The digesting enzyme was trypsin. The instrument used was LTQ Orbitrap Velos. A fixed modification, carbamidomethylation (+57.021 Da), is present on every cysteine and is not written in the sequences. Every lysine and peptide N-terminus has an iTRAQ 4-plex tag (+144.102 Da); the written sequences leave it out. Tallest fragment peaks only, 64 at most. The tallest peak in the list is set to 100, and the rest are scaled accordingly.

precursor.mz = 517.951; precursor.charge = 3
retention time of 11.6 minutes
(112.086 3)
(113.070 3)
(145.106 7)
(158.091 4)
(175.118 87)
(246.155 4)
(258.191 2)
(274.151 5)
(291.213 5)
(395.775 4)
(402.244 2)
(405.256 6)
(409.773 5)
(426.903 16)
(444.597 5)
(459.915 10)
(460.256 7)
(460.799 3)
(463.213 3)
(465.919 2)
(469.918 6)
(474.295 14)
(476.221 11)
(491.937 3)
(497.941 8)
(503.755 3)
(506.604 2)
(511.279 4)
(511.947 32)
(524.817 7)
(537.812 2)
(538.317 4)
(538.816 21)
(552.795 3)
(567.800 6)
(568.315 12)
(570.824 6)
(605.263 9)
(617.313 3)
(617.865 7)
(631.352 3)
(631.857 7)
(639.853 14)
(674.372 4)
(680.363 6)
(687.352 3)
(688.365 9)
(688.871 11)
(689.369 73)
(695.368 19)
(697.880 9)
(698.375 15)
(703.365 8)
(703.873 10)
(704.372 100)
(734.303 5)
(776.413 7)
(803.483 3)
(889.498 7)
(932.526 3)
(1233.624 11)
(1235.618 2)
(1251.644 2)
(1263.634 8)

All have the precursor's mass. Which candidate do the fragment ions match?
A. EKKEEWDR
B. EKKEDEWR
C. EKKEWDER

A; EKKEEWDR. Per candidate, the matched b and y ions number 12 for A, 9 for B and 9 for C.

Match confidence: 99%
Marked peaks: 112.086 immonium R-NH3, 158.091 y1-NH3, 175.118 y1, 246.155 a1, 274.151 b1, 402.244 KE internal, 409.773 b3^2+, 426.903 y7^3+, 474.295 b4^2+, 476.221 y3, 503.755 y6^2+, 511.947 precursor-H2O^3+, 538.816 b5^2+, 605.263 y4, 631.857 b6^2+, 639.853 y7^2+, 680.363 b7-H2O^2+, 689.369 b7^2+, 734.303 y5, 803.483 KKEE internal